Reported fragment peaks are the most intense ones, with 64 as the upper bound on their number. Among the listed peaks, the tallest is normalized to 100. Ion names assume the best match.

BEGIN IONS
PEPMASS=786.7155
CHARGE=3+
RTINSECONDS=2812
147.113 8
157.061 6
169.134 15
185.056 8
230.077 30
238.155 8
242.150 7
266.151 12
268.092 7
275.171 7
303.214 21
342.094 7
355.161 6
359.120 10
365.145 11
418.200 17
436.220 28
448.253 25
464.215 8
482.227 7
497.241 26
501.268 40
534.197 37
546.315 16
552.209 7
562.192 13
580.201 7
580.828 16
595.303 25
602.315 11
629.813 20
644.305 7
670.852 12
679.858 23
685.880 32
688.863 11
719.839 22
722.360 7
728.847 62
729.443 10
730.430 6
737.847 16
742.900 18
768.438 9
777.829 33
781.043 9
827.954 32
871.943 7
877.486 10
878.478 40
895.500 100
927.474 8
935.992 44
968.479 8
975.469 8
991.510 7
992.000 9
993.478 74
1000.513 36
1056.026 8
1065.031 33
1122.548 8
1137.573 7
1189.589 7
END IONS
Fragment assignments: {"y1 +K": 147.11, "y2 +R": 303.21, "y12++": 685.88, "y13++ +N": 742.90, "y15++ +GL": 827.95, "y16++ +T": 878.48, "y17++ +D": 935.99, "y18++ +E": 1000.51, "y19++ +E": 1065.03, "b2 +DN": 230.08, "b3 +E": 359.12, "y17-NH3++": 927.47, "y18-H2O++": 991.51, "y18-NH3++": 992.00, "y19-H2O++": 1056.03, "b3-NH3": 342.09, "precursor-NH3+++": 781.04}
Best candidate: DNEEDTGLNPGRDSVTNQIRK (0.90)
Mods: none
Elemental formula: C94H156N32O39
Matched intensity: 30%
Protein match: Receptor-type tyrosine-protein phosphatase zeta (Ptprz1, B9EKR1)
Species: Mus musculus
Neutral mass: 2357.125 Da
Order taken from the database: D1-N2, G7-L8, P10-I19

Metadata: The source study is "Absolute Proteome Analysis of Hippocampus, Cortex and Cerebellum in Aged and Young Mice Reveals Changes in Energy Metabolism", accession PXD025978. The sample under study is from Mus musculus. Experimental condition: strain: C57BL/10J; extract: SDS lysate, MED FASP LysC and trypsin digest. The peptides result from digestion with trypsin. The measurements used Q Exactive HF as the mass spectrometer and HCD for fragmentation.